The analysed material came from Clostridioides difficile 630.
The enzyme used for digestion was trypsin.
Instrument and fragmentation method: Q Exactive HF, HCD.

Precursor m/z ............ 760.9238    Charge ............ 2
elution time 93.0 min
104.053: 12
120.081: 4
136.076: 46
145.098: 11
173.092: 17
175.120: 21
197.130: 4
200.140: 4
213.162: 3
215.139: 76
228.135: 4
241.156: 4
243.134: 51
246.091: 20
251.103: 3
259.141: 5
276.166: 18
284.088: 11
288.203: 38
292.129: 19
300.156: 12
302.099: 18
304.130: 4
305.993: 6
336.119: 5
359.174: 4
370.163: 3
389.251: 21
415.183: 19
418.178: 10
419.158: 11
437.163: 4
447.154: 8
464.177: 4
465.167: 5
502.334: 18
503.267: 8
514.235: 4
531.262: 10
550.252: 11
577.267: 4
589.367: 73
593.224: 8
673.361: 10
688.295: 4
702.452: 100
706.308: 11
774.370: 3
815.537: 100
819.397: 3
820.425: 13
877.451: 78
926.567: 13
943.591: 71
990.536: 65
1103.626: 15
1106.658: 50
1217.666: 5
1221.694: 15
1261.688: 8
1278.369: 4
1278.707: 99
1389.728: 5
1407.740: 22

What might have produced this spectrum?
IEGDYQLLSLITR
Confidence: very likely, 90%

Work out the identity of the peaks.
136.076 (Imm-Y), 175.120 (y1), 215.139 (a2), 243.134 (b2), 259.141 (y2-NH3), 276.166 (y2), 284.088 (internal-EGD-H2O), 292.129 (internal-YQ), 300.156 (b3), 302.099 (internal-EGD), 336.119 (internal-GDY), 389.251 (y3), 415.183 (b4), 464.177 (internal-GDYQ), 502.334 (y4), 589.367 (y5), 688.295 (b6-H2O), 702.452 (y6), 706.308 (b6), 815.537 (y7), 819.397 (b7), 926.567 (y8-NH3), 943.591 (y8), 1106.658 (y9), 1221.694 (y10), 1261.688 (y11-NH3), 1278.707 (y11), 1389.728 (y12-H2O), 1407.740 (y12)

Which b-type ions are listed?
b2, b3, b4, b6 and b7.

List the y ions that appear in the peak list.
y1, y2, y3, y4, y5, y6, y7, y8, y9, y10, y11 and y12.

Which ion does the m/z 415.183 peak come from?
m/z 415.183 is labelled b4, which refers to the first 4 residues (IEGD), charge 1+.

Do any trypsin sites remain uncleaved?
Count: 0.